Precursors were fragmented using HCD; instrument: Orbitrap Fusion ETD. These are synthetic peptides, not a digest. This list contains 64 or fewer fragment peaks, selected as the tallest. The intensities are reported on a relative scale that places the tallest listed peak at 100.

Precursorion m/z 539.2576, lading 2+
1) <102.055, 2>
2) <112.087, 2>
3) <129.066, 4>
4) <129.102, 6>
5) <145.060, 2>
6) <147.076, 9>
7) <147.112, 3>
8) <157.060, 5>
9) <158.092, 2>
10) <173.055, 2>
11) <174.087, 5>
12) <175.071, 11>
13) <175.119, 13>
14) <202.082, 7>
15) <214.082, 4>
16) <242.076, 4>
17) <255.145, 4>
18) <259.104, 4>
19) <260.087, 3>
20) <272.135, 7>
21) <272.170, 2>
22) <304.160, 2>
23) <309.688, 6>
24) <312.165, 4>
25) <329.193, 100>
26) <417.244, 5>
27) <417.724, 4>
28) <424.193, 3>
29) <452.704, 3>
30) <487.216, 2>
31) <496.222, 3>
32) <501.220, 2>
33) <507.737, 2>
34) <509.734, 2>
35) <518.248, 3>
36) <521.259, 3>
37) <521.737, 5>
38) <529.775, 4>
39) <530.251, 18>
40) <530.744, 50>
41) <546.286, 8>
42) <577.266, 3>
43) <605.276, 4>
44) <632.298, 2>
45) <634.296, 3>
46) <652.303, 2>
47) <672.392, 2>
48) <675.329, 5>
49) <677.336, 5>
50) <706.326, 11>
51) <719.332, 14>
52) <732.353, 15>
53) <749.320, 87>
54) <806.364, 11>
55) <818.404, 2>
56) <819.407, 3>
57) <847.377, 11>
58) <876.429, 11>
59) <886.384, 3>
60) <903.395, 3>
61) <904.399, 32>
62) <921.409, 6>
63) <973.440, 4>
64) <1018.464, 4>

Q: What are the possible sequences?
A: RDSFAGN[Deamidated]GPR, 0.99

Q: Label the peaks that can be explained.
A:
| m/z | ion |
|---|---|
| 329.193 | y3 |
| 749.320 | b7 |
| 530.744 | precursor-NH3++ |
| 904.399 | y9-NH3 |
| 530.251 | precursor-H2O++ |
| 719.332 | y7 |
| 175.119 | y1 |
| 272.135 | b2 |
| 921.409 | y9 |
| 312.165 | y3-NH3 |
| 255.145 | y2-NH3 |
| 129.066 | AG internal |
| 577.266 | b5 |
| 452.704 | y9-NH3++ |
| 903.395 | b9 |
| 886.384 | b9-NH3 |
| 634.296 | b6 |
| 158.092 | y1-NH3 |
| 145.060 | GN[Deamidated]-CO internal |
| 272.170 | y2 |
| 173.055 | GN[Deamidated] internal |
| 112.087 | imm R-NH3 |

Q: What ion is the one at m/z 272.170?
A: m/z 272.170 is y2: the last 2 residues (PR), charge 1+.

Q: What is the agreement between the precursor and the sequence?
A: The computed m/z is 539.2572; the error is therefore +0.7 ppm.

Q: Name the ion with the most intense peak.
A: m/z 329.193 = y3; the last 3 residues (GPR), charge 1+.

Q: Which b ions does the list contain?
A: b2, b5, b6, b7 and b9.